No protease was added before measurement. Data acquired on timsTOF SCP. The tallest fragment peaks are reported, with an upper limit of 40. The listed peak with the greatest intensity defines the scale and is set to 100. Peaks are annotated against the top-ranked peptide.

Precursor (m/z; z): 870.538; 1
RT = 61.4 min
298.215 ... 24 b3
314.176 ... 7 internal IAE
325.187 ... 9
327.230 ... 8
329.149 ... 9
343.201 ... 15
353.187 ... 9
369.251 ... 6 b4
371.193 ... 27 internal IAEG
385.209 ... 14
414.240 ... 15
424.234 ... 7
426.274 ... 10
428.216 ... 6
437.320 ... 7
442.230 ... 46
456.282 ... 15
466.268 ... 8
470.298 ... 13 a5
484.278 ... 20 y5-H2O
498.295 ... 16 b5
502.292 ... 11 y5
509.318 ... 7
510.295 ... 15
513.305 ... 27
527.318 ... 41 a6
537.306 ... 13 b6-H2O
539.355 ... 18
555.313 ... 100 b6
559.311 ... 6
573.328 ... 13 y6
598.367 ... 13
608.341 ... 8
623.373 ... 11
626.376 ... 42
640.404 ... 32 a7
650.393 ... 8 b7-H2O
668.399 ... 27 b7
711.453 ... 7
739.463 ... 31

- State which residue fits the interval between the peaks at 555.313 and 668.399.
  The separation is 113.086, consistent with leucine or isoleucine (L/I) at residue mass 113.084.

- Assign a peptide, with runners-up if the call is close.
  ALIAEGIAL (high)

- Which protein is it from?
  Cytoplasmic dynein 1 heavy chain 1 (DYNC1H1, Q14204), residues 814 to 822.

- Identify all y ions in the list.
  y5 and y6.

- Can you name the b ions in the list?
  b3, b4, b5, b6 and b7.